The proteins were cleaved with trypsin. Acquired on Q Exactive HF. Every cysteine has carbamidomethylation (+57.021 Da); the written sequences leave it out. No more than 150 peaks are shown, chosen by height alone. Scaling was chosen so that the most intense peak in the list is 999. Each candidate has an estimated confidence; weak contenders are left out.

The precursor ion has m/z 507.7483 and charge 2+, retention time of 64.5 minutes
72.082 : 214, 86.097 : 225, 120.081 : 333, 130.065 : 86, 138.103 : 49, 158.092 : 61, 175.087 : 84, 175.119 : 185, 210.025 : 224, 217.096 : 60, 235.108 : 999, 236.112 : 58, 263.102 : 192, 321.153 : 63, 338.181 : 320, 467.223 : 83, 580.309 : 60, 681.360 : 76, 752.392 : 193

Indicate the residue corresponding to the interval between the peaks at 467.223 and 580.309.
The gap is 113.086, which matches leucine or isoleucine (L/I), residue mass 113.084.

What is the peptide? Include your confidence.
* DFATIEYR: 99%

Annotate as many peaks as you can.
86.097 is imm. L/I, 120.081 is imm. F, 158.092 is y1-NH3, 175.119 is y1, 235.108 is a2, 236.112 is a2 M+1, 263.102 is b2, 321.153 is y2-NH3, 338.181 is y2, 467.223 is y3, 580.309 is y4, 681.360 is y5, 752.392 is y6